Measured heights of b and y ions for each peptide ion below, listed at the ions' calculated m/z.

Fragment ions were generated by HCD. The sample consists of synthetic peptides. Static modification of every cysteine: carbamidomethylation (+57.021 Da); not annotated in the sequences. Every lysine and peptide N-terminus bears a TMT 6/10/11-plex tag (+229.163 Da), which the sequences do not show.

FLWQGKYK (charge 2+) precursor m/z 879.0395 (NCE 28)
376.276 59 y1
377.239 98 b1
490.323 84 b2
539.339 44 y2
541.342 28 y5²⁺
609.874 21 b6²⁺
634.382 27 y6²⁺
676.402 41 b3
690.924 25 y7²⁺
691.405 30 b7²⁺
804.461 63 b4
861.482 47 b5
896.597 29 y3
953.618 75 y4
1081.677 62 y5
1267.756 100 y6
1380.840 55 y7

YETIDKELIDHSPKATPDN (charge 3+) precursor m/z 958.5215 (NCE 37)
133.061 1 y1
248.088 3 y2
345.140 13 y3
393.234 15 b1
446.188 4 y4
522.276 16 b2
598.317 3 y9²⁺
604.850 5 b6²⁺
623.324 10 b3
669.371 35 b7²⁺
725.913 36 b8²⁺
736.408 5 b4
782.455 22 b9²⁺
839.969 100 b10²⁺
851.435 39 b5
908.498 23 b11²⁺
952.014 14 b12²⁺
971.536 21 y7
1012.065 7 y14²⁺
1058.568 10 y8
1069.578 2 y15²⁺
1179.170 3 b14²⁺
1195.627 9 y9
1337.735 3 b7

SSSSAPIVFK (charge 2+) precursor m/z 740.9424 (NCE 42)
317.202 33 b1
376.276 63 y1
404.234 25 b2
491.266 34 b3
523.344 75 y2
578.298 86 b4
622.413 43 y3
649.335 100 b5
735.497 5 y4
746.388 18 b6
832.549 42 y5
859.472 43 b7
903.586 7 y6
958.541 22 b8
990.619 4 y7
1105.609 9 b9
1164.683 4 y9

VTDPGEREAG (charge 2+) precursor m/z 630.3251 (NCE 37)
329.239 6 b1
430.286 3 b2
432.220 3 y4
545.313 68 b3
715.337 100 y7
828.430 3 b6
931.412 3 y9

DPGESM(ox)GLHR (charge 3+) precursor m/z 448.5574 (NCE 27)
175.119 42 y1
241.645 15 y4²⁺
312.178 34 y2
315.163 35 y5²⁺
345.197 74 b1
358.679 93 y6²⁺
423.200 14 y7²⁺
482.283 96 y4
499.271 63 b3
500.237 61 y9²⁺
585.277 14 b9²⁺
628.314 100 b4
629.319 50 y5
715.346 35 b5
716.351 39 y6

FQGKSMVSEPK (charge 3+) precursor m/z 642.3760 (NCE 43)
237.168 2 y2²⁺
376.276 23 y1
377.239 25 b1
460.292 6 b4²⁺
473.328 100 y2
503.808 18 b5²⁺
505.297 17 b2
562.319 5 b3
569.328 16 b6²⁺
602.371 5 y3
618.862 10 b7²⁺
662.378 7 b8²⁺
689.403 17 y4
710.915 4 y9²⁺
726.900 6 b9²⁺
774.945 2 y10²⁺
775.426 3 b10²⁺
788.472 5 y5
1137.649 2 b6
1236.718 3 b7
1323.750 2 b8

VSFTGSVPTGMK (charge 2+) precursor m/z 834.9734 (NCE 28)
329.239 37 b1
376.276 16 y1
416.271 15 b2
507.316 3 y2
563.339 14 b3
564.338 13 y3
664.387 16 b4
665.385 7 y4
721.408 6 b5
762.438 100 y5
808.440 22 b6
861.507 11 y6
907.509 47 b7
948.539 5 y7
1005.560 14 y8
1105.609 4 b9
1106.608 12 y9
1162.631 2 b10
1253.676 6 y10
1293.671 3 b11
1340.708 18 y11

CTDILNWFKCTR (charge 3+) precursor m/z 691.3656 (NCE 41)
175.119 36 y1
276.167 6 y2
390.201 20 b1
436.197 8 y3
470.765 4 y5²⁺
491.249 8 b2
563.805 7 y6²⁺
606.275 100 b3
620.827 3 y7²⁺
677.369 5 y8²⁺
719.360 41 b4
733.911 19 y9²⁺
791.424 4 y10²⁺
793.455 10 y4
818.950 6 b9²⁺
832.444 22 b5
841.948 5 y11²⁺
940.524 14 y5
946.487 27 b6
1126.603 11 y6
1132.566 4 b7
1240.646 16 y7
1353.730 11 y8